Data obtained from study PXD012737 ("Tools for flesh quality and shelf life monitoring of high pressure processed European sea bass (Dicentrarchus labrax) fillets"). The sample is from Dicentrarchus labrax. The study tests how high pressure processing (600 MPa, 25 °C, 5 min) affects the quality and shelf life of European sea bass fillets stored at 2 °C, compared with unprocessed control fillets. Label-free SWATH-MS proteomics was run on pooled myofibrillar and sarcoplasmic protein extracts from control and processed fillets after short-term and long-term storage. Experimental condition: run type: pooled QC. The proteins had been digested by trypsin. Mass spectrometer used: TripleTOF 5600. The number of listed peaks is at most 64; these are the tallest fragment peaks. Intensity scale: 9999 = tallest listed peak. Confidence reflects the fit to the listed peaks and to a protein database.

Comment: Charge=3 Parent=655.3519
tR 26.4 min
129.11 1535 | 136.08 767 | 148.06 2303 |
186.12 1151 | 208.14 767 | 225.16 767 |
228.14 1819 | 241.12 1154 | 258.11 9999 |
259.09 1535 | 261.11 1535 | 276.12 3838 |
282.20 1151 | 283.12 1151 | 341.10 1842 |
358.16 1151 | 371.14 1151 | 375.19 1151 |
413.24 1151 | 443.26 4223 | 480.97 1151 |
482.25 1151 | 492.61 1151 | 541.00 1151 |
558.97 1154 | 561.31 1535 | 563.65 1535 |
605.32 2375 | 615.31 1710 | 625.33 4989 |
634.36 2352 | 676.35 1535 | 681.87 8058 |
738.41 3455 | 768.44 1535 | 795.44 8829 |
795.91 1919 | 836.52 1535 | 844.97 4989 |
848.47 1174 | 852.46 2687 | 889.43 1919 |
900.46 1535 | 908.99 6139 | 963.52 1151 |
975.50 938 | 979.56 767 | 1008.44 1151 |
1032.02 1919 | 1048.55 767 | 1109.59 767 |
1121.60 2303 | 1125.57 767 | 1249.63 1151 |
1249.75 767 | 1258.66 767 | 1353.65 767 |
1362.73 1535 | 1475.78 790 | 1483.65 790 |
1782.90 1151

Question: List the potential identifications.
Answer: LKNWHNGLSAQILNVQE 99%

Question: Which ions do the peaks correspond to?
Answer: 148.06 -> y1+; 225.16 -> b2-NH3+; 228.14 -> int(LN); 258.11 -> y2-H2O+; 259.09 -> y2-NH3+; 276.12 -> y2+; 358.16 -> y3-NH3+; 375.19 -> y3+; 482.25 -> b8++; 625.33 -> b11++; 681.87 -> b12++; 738.41 -> b13++; 795.44 -> b14++; 795.91 -> y14-H2O++; 844.97 -> b15++; 900.46 -> b16-NH3++; 908.99 -> b16++; 963.52 -> b8+; 1121.60 -> b10+; 1249.63 -> b11+; 1362.73 -> b12+

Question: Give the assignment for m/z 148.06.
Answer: That's y1+ at m/z 148.06, in other words the last residue (E), charge 1+.

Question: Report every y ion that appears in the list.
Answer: y1, y2 and y3.

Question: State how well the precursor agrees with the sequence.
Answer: We calculate m/z 655.3498, so the error is +3.2 ppm.